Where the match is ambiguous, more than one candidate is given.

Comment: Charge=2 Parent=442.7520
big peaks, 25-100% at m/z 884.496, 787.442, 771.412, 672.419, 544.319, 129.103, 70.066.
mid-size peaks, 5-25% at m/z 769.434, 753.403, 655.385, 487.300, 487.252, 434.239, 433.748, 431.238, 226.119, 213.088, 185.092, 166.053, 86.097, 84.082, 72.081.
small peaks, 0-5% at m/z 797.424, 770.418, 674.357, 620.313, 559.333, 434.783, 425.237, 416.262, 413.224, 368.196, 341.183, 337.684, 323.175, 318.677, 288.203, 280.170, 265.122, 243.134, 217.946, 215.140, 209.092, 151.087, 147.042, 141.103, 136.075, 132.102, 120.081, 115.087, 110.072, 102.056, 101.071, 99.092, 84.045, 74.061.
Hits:
#1 PDKGAQRL | 99%
Modified residues: none
Chemical formula: C37H65N13O12
Precursor mass error: +2.1 ppm
Backbone bonds with an ion: 7 of 7
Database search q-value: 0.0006
From protein: Pro-interleukin-16 (IL16, Q14005)
Position in protein: 855-862
Species: Homo sapiens
Matched peaks: 70.07 [P immonium], 84.05 [Q-NH3 immonium], 84.08 [K-NH3 immonium], 86.10 [L/I immonium], 101.07 [Q immonium], 132.10 [y1+], 185.09 [a2+], 213.09 [b2+], 226.12 [b5-H2O++], 288.20 [y2+], 323.18 [b3-H2O+], 341.18 [b3+], 368.20 [b7-H2O++], 413.22 [int GAQR], 416.26 [y3+], 433.75 [parent-H2O++], 434.24 [parent-NH3++], 487.30 [y4+], 544.32 [y5+], 655.39 [y6-NH3+], 672.42 [y6+], 753.40 [b7+], 769.43 [y7-H2O+], 770.42 [y7-NH3+], 787.44 [y7+], 884.50 [parent+]

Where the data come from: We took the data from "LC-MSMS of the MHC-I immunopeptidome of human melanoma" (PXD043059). Organism: Homo sapiens. Sample conditions: extract: MHC class I immunoprecipitated peptides. Peptides analyzed as is, no protease digest. The instrument was orbitrap.